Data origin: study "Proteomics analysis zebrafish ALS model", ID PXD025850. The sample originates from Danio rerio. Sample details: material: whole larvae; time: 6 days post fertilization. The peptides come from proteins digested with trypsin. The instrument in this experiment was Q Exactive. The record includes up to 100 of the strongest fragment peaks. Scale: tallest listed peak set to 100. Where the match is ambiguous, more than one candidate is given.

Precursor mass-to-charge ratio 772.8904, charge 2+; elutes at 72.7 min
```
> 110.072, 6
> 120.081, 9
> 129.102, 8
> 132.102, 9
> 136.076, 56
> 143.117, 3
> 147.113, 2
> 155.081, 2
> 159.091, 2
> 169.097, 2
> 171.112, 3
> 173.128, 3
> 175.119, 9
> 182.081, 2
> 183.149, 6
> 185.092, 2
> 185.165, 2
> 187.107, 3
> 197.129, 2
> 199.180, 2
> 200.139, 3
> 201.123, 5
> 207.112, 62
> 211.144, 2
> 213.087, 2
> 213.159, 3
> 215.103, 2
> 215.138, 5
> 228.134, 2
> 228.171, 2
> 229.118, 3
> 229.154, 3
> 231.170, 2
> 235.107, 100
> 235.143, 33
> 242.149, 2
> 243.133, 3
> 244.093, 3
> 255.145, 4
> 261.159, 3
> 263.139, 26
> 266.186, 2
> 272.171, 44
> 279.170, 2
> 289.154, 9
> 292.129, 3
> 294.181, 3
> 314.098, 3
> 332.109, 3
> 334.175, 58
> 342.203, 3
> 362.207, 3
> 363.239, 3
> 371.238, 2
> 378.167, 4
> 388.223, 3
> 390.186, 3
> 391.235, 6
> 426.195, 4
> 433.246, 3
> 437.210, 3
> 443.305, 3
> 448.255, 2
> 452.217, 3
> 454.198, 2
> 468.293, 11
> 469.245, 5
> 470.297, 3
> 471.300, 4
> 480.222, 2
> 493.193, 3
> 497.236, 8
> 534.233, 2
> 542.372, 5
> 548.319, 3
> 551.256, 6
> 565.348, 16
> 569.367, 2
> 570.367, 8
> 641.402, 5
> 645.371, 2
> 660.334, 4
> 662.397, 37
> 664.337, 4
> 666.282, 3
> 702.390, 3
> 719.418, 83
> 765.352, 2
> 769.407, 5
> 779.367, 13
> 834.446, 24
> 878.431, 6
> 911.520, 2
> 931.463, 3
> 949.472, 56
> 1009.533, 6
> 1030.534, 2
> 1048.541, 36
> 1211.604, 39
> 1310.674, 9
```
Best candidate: AYVYVDDGPPPVPR
Estimated confidence: almost certain, 99%
Modified residues: none
Formula: C72H105N17O21
Calculated monoisotopic mass: 1543.7671 Da
Precursor error: -0.5 ppm
Explained intensity: 76%
Backbone bonds with an ion: 12 of 13
Protein match: Myomesin-2 isoform X1 (myom2b, A0AC58H3X5)
Species: Danio rerio
Measured neutral mass: 1543.766 Da
Order not fixed by the main ion series: A1-Y2
Assigned peaks: 136.076 [Y immonium], 155.081 [int. GP], 175.119 [y1], 187.107 [int. VD-CO], 197.129 [int. PV], 207.112 [a2], 215.103 [int. VD], 235.107 [b2], 235.143 [int. YV-CO], 255.145 [y2-NH3], 263.139 [int. YV], 272.171 [y2], 294.181 [int. PPV], 334.175 [b3], 362.207 [int. VYV], 371.238 [y3], 378.167 [int. YVD], 391.235 [int. PPPV], 468.293 [y4], 469.245 [a4], 493.193 [int. YVDD], 497.236 [b4], 548.319 [y5-NH3], 565.348 [y5], 645.371 [y6-NH3], 662.397 [y6], 702.390 [y7-NH3], 719.418 [y7], 834.446 [y8], 931.463 [y9-H2O], 949.472 [y9], 1030.534 [y10-H2O], 1048.541 [y10], 1211.604 [y11], 1310.674 [y12]